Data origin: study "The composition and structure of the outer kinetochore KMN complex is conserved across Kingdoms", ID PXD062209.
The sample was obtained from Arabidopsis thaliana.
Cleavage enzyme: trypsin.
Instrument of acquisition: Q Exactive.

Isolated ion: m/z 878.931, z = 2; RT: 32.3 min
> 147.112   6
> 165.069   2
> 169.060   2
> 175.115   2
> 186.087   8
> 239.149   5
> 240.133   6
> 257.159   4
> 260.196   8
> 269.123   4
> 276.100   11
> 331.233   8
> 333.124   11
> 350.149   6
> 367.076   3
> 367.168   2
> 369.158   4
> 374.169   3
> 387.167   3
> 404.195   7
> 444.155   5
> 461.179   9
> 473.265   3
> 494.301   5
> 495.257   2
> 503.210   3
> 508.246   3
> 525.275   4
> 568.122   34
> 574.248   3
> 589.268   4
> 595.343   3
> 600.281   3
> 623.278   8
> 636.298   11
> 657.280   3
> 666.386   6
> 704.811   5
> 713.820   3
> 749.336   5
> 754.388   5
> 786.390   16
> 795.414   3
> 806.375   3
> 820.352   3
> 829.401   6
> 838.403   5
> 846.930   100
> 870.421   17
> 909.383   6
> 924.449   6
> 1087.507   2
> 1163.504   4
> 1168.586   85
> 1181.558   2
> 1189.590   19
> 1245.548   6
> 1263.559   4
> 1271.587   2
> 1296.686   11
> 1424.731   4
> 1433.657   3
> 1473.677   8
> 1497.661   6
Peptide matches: {"GQM[+15.9949]QKPFEEATYALK": "99%"}
Molecular formula: C78H121N19O25S
Calculated mass: 1755.8502 Da
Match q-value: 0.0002
From protein: Peptidyl-prolyl cis-trans isomerase Pin1 (PIN1, Q9SL42)
Observed mass: 1755.847 Da
Residues whose order the peaks leave open: G1-Q2, P6-F7
Peak annotations:
* 147.112 = y1
* 169.060 = b2-NH3
* 186.087 = b2
* 257.159 = internal QK
* 260.196 = y2
* 269.123 = b3-CH4SO
* 276.100 = internal QM[+15.9949]
* 331.233 = y3
* 333.124 = b3
* 374.169 = internal PFE
* 404.195 = internal M[+15.9949]QK
* 444.155 = b4-NH3
* 461.179 = b4
* 494.301 = y4
* 503.210 = internal PFEE
* 525.275 = b5-CH4SO
* 574.248 = internal PFEEA
* 589.268 = b5
* 595.343 = y5
* 623.278 = b11-H2O 2+
* 666.386 = y6
* 704.811 = b12-H2O 2+
* 713.820 = b12 2+
* 749.336 = b13 2+
* 754.388 = y13-CH4SO 2+
* 786.390 = y13 2+
* 795.414 = y7
* 846.930 = parent-CH4SO 2+
* 870.421 = parent-NH3 2+
* 924.449 = y8
* 1168.586 = y10
* 1245.548 = b11-H2O
* 1263.559 = b11
* 1296.686 = y11
* 1424.731 = y12
* 1433.657 = b13-CH4SO
* 1497.661 = b13